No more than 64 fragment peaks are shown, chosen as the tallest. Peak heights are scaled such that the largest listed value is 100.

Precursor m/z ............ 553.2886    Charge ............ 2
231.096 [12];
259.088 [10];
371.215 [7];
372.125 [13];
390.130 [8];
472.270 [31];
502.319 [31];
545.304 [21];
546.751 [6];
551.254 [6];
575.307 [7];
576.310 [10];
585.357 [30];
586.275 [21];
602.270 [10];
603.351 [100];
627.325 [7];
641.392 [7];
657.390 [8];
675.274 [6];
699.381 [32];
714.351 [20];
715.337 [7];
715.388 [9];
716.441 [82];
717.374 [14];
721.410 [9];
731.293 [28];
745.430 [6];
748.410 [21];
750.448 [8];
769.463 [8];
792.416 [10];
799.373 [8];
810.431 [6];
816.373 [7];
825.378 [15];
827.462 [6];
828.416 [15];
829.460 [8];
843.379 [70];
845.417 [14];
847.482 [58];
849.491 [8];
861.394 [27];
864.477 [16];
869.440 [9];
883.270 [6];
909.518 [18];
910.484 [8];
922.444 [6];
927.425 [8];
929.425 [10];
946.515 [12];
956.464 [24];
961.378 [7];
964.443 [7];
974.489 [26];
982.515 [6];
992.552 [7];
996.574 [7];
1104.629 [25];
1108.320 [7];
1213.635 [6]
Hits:
* EEMLTKELL, probability 99%
Mods: none; Error: -10.0 ppm; Share of listed intensity explained: 52%; Organism: Homo sapiens; Measured neutral mass: 1104.563 Da; Residues the ladder does not order: K6-E7
Ions assigned: 502.319 (y4), 603.351 (y5), 716.441 (y6), 847.482 (y7), 259.088 (b2), 390.130 (b3), 861.394 (b7), 974.489 (b8), 585.357 (y5-H2O), 829.460 (y7-H2O), 372.125 (b3-H2O), 714.351 (b6-H2O), 715.337 (b6-NH3), 843.379 (b7-H2O), 956.464 (b8-H2O), 231.096 (a2), 472.270 (internal LTKE)

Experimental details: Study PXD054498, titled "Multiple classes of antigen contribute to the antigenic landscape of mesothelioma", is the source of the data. organism=Homo sapiens. Recorded for this sample: material: pleural effusion cells; clinical group: epithelioid malignant pleural mesothelioma; extract: HLA class I peptides (W6/32 immunoprecipitation). The peptides went into the measurement without being digested by a protease. Note that the instrument was Bruker Daltonics timsTOF series.